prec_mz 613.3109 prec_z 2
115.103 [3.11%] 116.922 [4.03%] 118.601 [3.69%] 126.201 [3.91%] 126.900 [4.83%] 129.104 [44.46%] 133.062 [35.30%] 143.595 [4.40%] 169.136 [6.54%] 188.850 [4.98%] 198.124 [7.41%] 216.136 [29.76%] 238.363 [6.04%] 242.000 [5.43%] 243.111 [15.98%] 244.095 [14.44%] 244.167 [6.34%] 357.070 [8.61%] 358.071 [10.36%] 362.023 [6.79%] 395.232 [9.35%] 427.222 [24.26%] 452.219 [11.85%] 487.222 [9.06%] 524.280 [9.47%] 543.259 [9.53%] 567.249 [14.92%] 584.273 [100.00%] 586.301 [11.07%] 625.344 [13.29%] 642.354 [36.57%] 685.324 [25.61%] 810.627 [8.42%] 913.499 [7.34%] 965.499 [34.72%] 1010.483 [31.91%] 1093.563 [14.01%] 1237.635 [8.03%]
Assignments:
133.062	y(1) +N
487.222	y(4) +PEQ
584.273	y(5) +P
685.324	y(6) +T
1010.483	y(9) +PVE
216.136	b(2) +SK
642.354	b(6)
965.499	b(9) +PPE
1093.563	b(10) +Q
243.111	y(2)-H2O
244.095	y(2)-NH3
567.249	y(5)-NH3
198.124	b(2)-H2O
395.232	b(4)-NH3
524.280	b(5)-NH3
427.222	int(PVET)
452.219	int(PPEQ)
Top candidate: SKPVETPPEQN (confidence 0.99)
Mods: none
Intensity explained: 70%
Taxon: Homo sapiens
Order taken from the database: S1-K2, P3-E5, P8-E9

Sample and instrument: The biological material was derived from Homo sapiens. Fragmentation | HCD.